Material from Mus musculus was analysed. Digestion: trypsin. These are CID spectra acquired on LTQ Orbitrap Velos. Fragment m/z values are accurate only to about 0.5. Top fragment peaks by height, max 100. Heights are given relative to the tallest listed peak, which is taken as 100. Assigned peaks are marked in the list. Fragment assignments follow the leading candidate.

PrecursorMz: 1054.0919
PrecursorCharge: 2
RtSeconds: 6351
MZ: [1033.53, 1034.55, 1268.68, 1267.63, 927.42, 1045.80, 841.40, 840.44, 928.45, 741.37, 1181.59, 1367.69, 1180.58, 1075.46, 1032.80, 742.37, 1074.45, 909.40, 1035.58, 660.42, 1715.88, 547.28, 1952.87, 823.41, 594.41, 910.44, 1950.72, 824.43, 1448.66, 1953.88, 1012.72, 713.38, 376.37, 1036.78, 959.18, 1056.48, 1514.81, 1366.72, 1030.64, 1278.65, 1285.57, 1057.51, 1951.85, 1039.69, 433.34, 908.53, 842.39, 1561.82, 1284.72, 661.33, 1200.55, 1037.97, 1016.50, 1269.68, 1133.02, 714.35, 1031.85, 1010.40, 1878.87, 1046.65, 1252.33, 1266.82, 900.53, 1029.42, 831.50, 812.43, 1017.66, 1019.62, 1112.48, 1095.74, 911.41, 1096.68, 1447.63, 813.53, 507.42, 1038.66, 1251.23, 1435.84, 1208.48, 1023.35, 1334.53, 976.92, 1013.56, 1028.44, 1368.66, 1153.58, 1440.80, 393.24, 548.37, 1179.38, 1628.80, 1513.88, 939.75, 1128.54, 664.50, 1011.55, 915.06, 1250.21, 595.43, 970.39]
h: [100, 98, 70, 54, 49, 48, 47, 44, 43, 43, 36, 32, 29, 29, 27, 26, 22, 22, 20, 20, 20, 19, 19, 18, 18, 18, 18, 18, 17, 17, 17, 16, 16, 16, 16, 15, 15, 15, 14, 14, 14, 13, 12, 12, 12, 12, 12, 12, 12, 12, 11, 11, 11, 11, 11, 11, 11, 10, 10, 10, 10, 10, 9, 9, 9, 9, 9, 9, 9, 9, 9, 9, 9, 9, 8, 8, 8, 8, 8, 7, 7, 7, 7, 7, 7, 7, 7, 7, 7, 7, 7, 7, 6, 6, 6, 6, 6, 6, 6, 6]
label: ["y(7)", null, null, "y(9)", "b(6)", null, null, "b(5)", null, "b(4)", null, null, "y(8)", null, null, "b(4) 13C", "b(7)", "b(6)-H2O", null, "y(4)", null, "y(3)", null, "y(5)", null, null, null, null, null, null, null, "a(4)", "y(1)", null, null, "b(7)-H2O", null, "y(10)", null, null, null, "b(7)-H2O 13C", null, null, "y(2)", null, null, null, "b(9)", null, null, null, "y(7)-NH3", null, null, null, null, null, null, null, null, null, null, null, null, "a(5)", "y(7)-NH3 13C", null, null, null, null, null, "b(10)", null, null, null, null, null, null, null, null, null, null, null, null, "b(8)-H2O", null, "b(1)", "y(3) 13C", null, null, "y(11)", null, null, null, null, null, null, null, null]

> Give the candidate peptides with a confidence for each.
[TMT6plex]-YSNFVSFPLYLNGK[TMT6plex]
Probability: 0.99
Close rivals: none

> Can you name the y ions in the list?
y1, y2, y3, y4, y5, y7, y8, y9, y10 and y11.

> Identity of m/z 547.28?
The ion y(3) accounts for m/z 547.28: the last 3 residues (NGK), charge 1+.